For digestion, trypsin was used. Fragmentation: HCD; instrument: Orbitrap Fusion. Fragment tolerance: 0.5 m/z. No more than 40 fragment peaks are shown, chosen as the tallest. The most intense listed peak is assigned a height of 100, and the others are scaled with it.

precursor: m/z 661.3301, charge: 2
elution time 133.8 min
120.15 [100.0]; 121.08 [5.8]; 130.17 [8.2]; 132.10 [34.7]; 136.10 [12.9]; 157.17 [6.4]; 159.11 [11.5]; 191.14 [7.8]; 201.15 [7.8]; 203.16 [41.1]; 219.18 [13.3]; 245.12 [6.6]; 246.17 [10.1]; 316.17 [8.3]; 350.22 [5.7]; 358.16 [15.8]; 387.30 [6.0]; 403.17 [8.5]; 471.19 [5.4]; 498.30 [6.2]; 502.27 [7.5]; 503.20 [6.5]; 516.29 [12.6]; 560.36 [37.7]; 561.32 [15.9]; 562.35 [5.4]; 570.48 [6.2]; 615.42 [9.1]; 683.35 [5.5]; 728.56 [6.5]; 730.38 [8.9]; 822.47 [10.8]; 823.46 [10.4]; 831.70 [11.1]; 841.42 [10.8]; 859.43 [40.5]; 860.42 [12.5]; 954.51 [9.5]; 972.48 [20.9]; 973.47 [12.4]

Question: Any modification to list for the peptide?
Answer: None to report.

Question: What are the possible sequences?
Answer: LSDAEVDELFAL
Confidence in the match: 0.99

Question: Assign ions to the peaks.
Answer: {"132.10": "y1 +L", "203.16": "y2 +A", "350.22": "y3 +F", "201.15": "b2 +LS", "316.17": "b3 +D", "387.30": "b4 +A", "516.29": "b5 +E", "615.42": "b6 +V", "730.38": "b7 +D", "859.43": "b8 +E", "972.48": "b9 +L", "498.30": "b5-H2O", "841.42": "b8-H2O", "954.51": "b9-H2O", "120.15": "immonium F", "860.42": "b8 isotope", "973.47": "b9 isotope"}

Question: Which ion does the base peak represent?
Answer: Assignment for m/z 120.15: immonium F, i.e. the immonium ion of phenylalanine.

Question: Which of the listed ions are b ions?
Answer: b2, b3, b4, b5, b6, b7, b8 and b9.